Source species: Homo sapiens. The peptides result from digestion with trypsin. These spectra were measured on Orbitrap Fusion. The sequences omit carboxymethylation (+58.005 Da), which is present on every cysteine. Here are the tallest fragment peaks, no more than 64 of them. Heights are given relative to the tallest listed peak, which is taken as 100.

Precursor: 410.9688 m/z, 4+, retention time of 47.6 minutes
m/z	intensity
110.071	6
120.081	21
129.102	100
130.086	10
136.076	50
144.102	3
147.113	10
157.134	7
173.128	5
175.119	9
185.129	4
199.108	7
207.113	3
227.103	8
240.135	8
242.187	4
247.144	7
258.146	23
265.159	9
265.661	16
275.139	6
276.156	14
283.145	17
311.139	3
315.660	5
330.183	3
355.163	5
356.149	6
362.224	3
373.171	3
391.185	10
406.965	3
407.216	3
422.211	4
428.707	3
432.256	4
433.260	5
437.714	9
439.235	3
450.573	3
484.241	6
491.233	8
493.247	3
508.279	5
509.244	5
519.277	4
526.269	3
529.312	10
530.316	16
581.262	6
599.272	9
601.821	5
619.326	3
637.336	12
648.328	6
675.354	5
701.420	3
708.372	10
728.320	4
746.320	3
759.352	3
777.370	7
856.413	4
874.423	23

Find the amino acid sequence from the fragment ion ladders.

The precursor appears at m/z 410.9688 with charge 4+; its neutral mass is 1639.846 Da.

y ions: C-terminus first, starting mass water plus a proton (19.018):
y1 147.113: +128.095 = K
y2 276.156: +129.043 = E
y3 391.185: +115.029 = D
y4 519.277: +128.092 = K
y5 648.328: +129.051 = E
y6 777.370: +129.042 = E
y7 874.423: +97.053 = P
End of the y ladder to MH+: 766.43 = an open gap

For the b series, read from the N-terminus and start from a proton (1.007):
b 439.235: +438.228 = an open gap
b 526.269: +87.034 = S

b 526.269 plus y 874.423 differs from the neutral mass plus two protons by 241.17 = maybe K + L/I; order not shown

Putting the steps together: <gap 438.228>S<gap 241.17>PEEKDEK. This is not a full sequence.

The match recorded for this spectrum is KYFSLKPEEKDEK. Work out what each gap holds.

438.228: KYF, 438.227 by calculation
241.17: LK, 241.179 by calculation
Whole peptide: calculated 1639.846 Da, measured 1639.846.

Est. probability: 0.99
Ions assigned: 129.102 y1-H2O+, 136.076 Imm-Y, 874.423 y7+, 258.146 y2-H2O+, 120.081 Imm-F, 283.145 internal YF-CO, 276.156 y2+, 147.113 y1+, 130.086 y1-NH3+, 391.185 y3+, 437.714 y7++, 599.272 internal PEEKD, 227.103 internal PE, 199.108 internal PE-CO, 777.370 y6+, 648.328 y5+, 484.241 internal KPEE, 275.139 b2-NH3+, 356.149 internal PEE, 675.354 y11++, 601.821 y10++, 509.244 b4-NH3+, 315.660 y5-H2O++, 422.211 b3-NH3+, 519.277 y4+, 856.413 y7-H2O+, 242.187 internal LK, 526.269 b4+, 759.352 y6-H2O+, 373.171 y3-H2O+, 493.247 y8-NH3++, 428.707 y7-H2O++, 311.139 internal YF, 439.235 b3+, 450.573 y11+++